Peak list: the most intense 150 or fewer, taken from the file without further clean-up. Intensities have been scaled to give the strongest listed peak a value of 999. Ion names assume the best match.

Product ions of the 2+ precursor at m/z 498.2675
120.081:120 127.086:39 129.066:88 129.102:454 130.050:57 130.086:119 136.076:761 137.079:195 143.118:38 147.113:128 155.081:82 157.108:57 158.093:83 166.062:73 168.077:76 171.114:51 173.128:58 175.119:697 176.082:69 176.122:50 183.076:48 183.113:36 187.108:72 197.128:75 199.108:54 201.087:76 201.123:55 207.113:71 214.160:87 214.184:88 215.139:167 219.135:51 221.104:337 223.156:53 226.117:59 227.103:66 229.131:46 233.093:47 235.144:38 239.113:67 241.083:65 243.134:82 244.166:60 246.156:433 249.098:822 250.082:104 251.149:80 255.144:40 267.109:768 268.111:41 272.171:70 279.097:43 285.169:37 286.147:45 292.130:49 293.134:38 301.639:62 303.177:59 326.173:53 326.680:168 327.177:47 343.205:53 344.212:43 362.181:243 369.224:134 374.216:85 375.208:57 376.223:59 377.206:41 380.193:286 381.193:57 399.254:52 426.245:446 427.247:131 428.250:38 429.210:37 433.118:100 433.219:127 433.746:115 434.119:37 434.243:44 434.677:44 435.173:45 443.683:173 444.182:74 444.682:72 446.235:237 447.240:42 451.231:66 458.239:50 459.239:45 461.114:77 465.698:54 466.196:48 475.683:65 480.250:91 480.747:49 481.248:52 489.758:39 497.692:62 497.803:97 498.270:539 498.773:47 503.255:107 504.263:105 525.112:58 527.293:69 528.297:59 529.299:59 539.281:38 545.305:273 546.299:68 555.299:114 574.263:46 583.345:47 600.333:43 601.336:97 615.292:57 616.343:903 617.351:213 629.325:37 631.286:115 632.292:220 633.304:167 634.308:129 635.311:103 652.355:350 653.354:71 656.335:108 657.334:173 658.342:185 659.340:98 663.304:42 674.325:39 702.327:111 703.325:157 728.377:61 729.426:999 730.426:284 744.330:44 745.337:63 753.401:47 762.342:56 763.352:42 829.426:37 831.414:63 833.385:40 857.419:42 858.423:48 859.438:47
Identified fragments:
int. AV-28 143.12
y1-18 157.11
y1-17 158.09
int. AV 171.11
y1 175.12
y1 M+1 176.12
int. AE-18 183.08
int. AE 201.09
int. HL-28 223.16
b4^2 226.12
y2-17 229.13
a2 239.11
y2 246.16
b2-18 249.10
int. HL 251.15
b2 267.11
b2 M+1 268.11
b3-18 362.18
b3 380.19
b3 M+1 381.19
y4-17 429.21
b4-18 433.22
y8^2 433.75
y8^2 M+1 434.24
y4 446.24
y4 M+1 447.24
b4 451.23
p-17^2 489.76
p^2 498.27
p^2 M+1 498.77
y5-18 527.29
y5 545.31
y6 616.34
y6 M+1 617.35
y7 729.43
y7 M+1 730.43
Top hit: EHLAVAEAR (very strong)
Modified residues: none; Theoretical neutral mass: 994.5196 Da; Bond coverage: 7 of 8; Stretches of unproven order: A6-E7

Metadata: The protein sample was treated with trypsin for digestion. Fragmentation by HCD; spectra measured on Q Exactive HF.